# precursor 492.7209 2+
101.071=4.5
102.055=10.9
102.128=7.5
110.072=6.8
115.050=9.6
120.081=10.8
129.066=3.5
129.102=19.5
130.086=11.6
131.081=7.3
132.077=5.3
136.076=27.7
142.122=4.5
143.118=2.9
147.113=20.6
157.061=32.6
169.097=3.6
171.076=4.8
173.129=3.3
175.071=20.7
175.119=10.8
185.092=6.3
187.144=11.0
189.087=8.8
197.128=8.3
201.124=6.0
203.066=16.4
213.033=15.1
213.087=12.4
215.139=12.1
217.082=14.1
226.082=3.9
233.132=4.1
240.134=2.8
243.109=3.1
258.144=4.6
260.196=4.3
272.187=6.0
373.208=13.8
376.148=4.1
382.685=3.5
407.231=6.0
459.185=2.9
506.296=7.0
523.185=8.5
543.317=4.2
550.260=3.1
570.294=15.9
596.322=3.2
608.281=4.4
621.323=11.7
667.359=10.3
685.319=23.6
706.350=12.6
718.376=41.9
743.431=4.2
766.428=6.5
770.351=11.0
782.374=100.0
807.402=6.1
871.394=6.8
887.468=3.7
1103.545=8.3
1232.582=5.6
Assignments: y1-H2O (129.102); y1-NH3 (130.086); Y immonium (136.076); y1 (147.113); a2 (175.071); b2 (203.066); y2 (260.196); int PDY (376.148); y6-H2O++ (382.685); y3 (407.231); y4-CH4SO (506.296); int PDYM(+15.99) (523.185); y4 (570.294); y5-CH4SO (621.323); y5 (685.319); y6-CH4SO (718.376); y6 (782.374)
Likeliest peptide: SDPDYM(+15.99)LK (confidence 99%)
Precursor error: +0.3 ppm; Bonds covered: 6 of 7; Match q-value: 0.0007; Order not fixed by the main ion series: S1-D2

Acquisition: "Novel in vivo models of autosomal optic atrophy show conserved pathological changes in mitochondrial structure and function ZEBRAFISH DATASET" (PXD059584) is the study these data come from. organism=Danio rerio. The study tests how loss of Opa1, the gene behind autosomal optic atrophy, affects mitochondrial proteins in vivo, using zebrafish opa1 crispant larvae. Heads of opa1 crispant and buffer-injected control larvae at about 123 hours post fertilisation were compared by label-free proteomics. Sample details: material: larval heads. Proteolysis: trypsin. Mass spectrometer used: Q Exactive. Charge deconvolution was applied to those fragments whose charge was readable.